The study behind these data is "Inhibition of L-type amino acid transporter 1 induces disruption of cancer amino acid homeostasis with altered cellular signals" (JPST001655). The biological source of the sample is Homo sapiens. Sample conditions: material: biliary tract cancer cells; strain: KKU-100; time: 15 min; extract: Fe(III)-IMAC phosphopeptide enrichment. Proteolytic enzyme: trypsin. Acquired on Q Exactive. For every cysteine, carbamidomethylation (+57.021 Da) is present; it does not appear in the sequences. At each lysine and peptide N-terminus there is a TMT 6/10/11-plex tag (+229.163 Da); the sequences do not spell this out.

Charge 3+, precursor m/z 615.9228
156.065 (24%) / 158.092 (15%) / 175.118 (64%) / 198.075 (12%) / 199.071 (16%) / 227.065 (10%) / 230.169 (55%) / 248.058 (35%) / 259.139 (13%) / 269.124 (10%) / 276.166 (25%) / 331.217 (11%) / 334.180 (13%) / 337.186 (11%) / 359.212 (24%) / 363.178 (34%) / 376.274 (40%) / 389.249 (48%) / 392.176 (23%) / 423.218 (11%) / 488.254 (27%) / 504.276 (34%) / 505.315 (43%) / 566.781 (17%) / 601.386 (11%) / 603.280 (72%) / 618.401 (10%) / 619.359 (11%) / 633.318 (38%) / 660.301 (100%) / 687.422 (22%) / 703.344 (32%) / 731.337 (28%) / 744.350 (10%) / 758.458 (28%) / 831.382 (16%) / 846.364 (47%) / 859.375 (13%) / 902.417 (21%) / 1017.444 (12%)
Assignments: [(158.092, "y1-NH3"), (175.118, "y1"), (230.169, "whole tag"), (259.139, "y2-NH3"), (276.166, "y2"), (331.217, "a1"), (359.212, "b1"), (389.249, "y3"), (488.254, "b2"), (504.276, "y4"), (603.280, "b3"), (633.318, "y5"), (660.301, "b4"), (703.344, "a5"), (731.337, "b5"), (744.350, "y6-H2O"), (831.382, "y7-H3PO4"), (846.364, "b6"), (902.417, "y8-H3PO4"), (1017.444, "y9-H3PO4")]
Top candidate: EEDGADAS(ph)EEDLTR
Conf.: confident, 99%
Theoretical neutral mass: 1844.7516 Da
Bonds covered: 11 of 13
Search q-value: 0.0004
Organism: Homo sapiens
Order taken from the database: A7-E9